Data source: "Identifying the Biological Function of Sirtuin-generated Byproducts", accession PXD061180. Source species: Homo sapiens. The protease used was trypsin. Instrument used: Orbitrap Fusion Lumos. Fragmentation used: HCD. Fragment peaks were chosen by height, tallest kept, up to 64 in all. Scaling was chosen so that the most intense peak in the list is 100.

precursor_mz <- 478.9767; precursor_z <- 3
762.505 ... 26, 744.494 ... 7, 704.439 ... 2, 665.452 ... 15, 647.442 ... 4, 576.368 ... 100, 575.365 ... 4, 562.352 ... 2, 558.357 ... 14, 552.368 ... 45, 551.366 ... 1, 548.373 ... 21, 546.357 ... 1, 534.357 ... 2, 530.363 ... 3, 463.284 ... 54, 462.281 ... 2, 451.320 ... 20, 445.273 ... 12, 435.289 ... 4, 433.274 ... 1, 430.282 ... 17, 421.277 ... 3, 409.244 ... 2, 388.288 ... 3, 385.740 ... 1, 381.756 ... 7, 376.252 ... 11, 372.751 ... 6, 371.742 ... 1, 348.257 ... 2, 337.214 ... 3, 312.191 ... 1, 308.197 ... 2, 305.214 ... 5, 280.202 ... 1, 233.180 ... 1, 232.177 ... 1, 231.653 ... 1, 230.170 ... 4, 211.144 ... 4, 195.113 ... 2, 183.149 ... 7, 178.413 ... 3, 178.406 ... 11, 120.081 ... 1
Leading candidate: (+304.21)-ASLPPLTK(+304.21) (prob. 0.99)
Theoretical neutral mass: 1433.9103 Da | Matched intensity: 89% | Bonds covered: 7 of 7 | Source protein: Polyhomeotic-like protein 2 (PHC2, Q8IXK0) | Location: 703-710 | Organism: Homo sapiens | Observed mass: 1433.908 Da | Order taken from the database: none
Ions assigned: 576.368 b3 | 463.284 b2 | 552.368 y2 | 762.505 y4 | 548.373 a3 | 451.320 y1 | 430.282 y5^2+ | 665.452 y3 | 558.357 b3-H2O | 445.273 b2-H2O | 376.252 b1 | 183.149 internal-LP-CO | 744.494 y4-H2O | 381.756 y4^2+ | 372.751 y4-H2O^2+ | 305.214 cleaved tag | 211.144 internal-LP | 435.289 a2 | 647.442 y3-H2O | 421.277 y5-H2O^2+ | 308.197 internal-LPP | 534.357 y2-H2O | 195.113 internal-PP | 348.257 a1 | 409.244 internal-PPLT | 312.191 internal-PLT